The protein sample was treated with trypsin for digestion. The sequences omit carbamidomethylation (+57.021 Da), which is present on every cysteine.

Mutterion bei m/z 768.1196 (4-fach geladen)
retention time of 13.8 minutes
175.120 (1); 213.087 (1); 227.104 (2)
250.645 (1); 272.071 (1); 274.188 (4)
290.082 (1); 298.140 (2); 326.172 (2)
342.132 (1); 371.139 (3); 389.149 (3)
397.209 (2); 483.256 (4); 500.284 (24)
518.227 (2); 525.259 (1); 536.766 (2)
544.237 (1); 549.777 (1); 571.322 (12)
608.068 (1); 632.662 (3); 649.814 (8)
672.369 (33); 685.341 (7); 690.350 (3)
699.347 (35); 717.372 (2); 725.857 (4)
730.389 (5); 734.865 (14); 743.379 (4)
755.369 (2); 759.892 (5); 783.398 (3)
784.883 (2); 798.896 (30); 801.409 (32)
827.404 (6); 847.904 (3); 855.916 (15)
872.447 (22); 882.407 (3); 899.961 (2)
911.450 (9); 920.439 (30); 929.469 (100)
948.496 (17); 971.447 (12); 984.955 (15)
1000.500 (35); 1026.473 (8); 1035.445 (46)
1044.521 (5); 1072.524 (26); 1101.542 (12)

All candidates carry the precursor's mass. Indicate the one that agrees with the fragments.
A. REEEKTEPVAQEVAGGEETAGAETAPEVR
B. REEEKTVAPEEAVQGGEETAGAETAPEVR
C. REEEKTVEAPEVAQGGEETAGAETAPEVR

It is C, REEEKTVEAPEVAQGGEETAGAETAPEVR. Compare the matched b and y ions: 18 for A, 20 for B and 22 for C.

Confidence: very strong
Annotation:
175.120 → y(1)
274.188 → y(2)
500.284 → y(4)
250.645 → y(4)^2
571.322 → y(5)
672.369 → y(6)
801.409 → y(7)
929.469 → y(9)
1000.500 → y(10)
1101.542 → y(11)
544.237 → b(4)
872.447 → b(7)
1072.524 → b(9)
536.766 → b(9)^2
649.814 → b(11)^2
699.347 → b(12)^2
734.865 → b(13)^2
798.896 → b(14)^2
827.404 → b(15)^2
855.916 → b(16)^2
920.439 → b(17)^2
984.955 → b(18)^2
483.256 → y(4)-NH3
783.398 → y(7)-H2O
911.450 → y(9)-H2O
755.369 → b(6)-H2O
690.350 → b(12)-H2O^2
725.857 → b(13)-H2O^2
1026.473 → b(19)-H2O^2
227.104 → int. PE
298.140 → int. EAP
326.172 → int. PEV
397.209 → int. VEAP